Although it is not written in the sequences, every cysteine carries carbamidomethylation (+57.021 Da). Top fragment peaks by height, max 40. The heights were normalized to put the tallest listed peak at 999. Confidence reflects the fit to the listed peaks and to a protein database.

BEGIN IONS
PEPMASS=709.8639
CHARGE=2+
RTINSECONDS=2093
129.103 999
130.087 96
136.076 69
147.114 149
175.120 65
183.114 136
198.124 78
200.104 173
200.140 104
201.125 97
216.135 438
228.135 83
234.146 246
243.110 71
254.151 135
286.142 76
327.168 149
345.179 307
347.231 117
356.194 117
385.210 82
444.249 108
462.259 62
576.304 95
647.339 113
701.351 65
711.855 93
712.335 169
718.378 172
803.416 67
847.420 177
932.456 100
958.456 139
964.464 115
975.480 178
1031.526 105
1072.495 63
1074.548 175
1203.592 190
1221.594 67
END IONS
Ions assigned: 147.114 -> y1 +K; 234.146 -> y2 +S; 347.231 -> y3 +L; 462.259 -> y4 +D; 576.304 -> y5 +N; 647.339 -> y6 +A; 718.378 -> y7 +A; 847.420 -> y8 +E; 975.480 -> y9 +Q; 1074.548 -> y10 +V; 1203.592 -> y11 +E; 216.135 -> b2 +SK; 345.179 -> b3 +E; 444.249 -> b4 +V; 701.351 -> b6 +QE; 1072.495 -> b10; 129.103 -> y1-H2O; 130.087 -> y1-NH3; 958.456 -> y9-NH3; 198.124 -> b2-H2O; 327.168 -> b3-H2O; 183.114 -> int. LS-H2O; 200.140 -> int. VQ-CO; 201.125 -> int. LS; 228.135 -> int. VQ
Proposed peptide: SKEVQEAANDLSK [0.99]
PTMs: none
Elemental formula: C58H99N17O24
Precursor error: +5.9 ppm
Matched intensity: 75%
Bond coverage: 11 of 12
Source protein: Nucleolar protein 56 (SIK1, A0A1D8PU46)
Position in protein: 31-43
Organism: Candida albicans
Precursor neutral mass: 1417.713 Da

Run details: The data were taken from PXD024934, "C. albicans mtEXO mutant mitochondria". Sample origin: Candida albicans. The sample: material: isolated mitochondria; extract: FASP trypsin digest. Protease for the digest: trypsin. These are HCD spectra acquired on LTQ Orbitrap Elite.